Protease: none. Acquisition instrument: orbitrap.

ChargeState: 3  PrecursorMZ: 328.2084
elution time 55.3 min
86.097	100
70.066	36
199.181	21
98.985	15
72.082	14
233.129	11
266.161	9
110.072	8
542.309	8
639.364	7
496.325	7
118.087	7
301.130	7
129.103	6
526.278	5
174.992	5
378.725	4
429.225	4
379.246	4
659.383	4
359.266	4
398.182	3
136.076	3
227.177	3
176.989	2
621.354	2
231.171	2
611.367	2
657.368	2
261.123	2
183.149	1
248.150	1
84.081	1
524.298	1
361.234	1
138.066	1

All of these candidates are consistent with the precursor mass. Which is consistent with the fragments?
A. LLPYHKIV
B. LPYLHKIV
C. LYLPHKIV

The answer is A. Counting the matched b and y ions gives 7 for A, 4 for B and 4 for C.

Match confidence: 99%
Identified fragments: imm P 70.066, imm V 72.082, imm K-NH3 84.081, imm L/I 86.097, imm H 110.072, y1 118.087, imm Y 136.076, a2 199.181, b2 227.177, y2 231.171, int(PY-CO) 233.129, int(PY) 261.123, int(HK) 266.161, int(YH) 301.130, y3 359.266, y6^2 378.725, int(HKI) 379.246, int(PYH) 398.182, int(YHK) 429.225, y4 496.325, int(PYHK) 526.278, int(YHKI) 542.309, int(PYHKI) 639.364, y5 659.383